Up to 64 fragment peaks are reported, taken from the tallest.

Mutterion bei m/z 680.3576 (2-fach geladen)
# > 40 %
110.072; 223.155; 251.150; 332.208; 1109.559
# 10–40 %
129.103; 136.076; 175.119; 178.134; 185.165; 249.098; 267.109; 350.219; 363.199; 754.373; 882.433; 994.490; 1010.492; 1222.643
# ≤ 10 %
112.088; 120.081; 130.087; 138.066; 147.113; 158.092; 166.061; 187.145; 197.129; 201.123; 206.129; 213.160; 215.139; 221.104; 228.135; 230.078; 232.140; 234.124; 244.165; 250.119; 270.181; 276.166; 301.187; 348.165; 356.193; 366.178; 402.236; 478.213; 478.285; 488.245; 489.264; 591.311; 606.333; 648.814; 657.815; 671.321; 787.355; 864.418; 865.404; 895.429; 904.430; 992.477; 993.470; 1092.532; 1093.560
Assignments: 175.119 -> y1; 276.166 -> y2; 363.199 -> y3; 591.311 -> y5; 754.373 -> y6; 882.433 -> y7; 1010.492 -> y8; 1109.559 -> y9; 1222.643 -> y10; 251.150 -> b2; 350.219 -> b3; 606.333 -> b5; 158.092 -> y1-NH3; 864.418 -> y7-H2O; 865.404 -> y7-NH3; 992.477 -> y8-H2O; 993.470 -> y8-NH3; 1092.532 -> y9-NH3; 332.208 -> b3-H2O; 223.155 -> a2; 185.165 -> internal LV-CO; 213.160 -> internal LV; 228.135 -> internal VQ; 356.193 -> internal VQQ; 110.072 -> immonium H; 112.088 -> immonium R-NH3; 136.076 -> immonium Y
Peptide: HLVQQYLDSTR - 0.99
PTMs: none; Elemental formula: C59H94N18O19; Mass error: +4.7 ppm; Explained intensity: 75%; Cleavages seen: 9 of 10; Neutral mass: 1358.701 Da; Order not shown by the fragments: L7-D8

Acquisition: Protease used: trypsin. Data were collected on Q Exactive.